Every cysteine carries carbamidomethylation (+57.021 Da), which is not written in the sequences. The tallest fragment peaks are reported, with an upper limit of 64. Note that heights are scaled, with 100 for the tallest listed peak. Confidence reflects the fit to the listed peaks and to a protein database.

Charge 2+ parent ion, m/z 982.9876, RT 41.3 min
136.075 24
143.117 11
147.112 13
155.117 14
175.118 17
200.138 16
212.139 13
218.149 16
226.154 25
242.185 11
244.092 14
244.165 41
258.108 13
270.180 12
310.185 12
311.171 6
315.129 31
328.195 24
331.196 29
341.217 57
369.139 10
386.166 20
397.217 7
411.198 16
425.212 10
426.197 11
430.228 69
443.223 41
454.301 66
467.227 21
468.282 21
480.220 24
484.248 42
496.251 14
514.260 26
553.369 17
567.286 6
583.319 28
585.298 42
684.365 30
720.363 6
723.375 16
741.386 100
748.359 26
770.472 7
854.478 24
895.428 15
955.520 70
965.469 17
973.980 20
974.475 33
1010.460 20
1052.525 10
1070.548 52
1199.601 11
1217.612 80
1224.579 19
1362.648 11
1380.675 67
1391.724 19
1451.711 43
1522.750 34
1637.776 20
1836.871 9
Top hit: VTSQGFQHEPVDPADIPK, probability 60%; or anything else, probability 40%
Observed mass: 1963.961 Da
Annotated peaks: 1217.612 (y11), 244.165 (y2), 974.475 (precursor-NH3++), 748.359 (b7), 226.154 (y2-H2O), 973.980 (precursor-H2O++), 147.112 (y1), 1199.601 (y11-H2O), 720.363 (a7)

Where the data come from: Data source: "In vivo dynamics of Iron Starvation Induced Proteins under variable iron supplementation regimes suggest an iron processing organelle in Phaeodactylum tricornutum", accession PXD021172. The biological source of the sample is Phaeodactylum tricornutum. Proteolytic enzyme: trypsin. The mass spectrometer was Q Exactive Plus.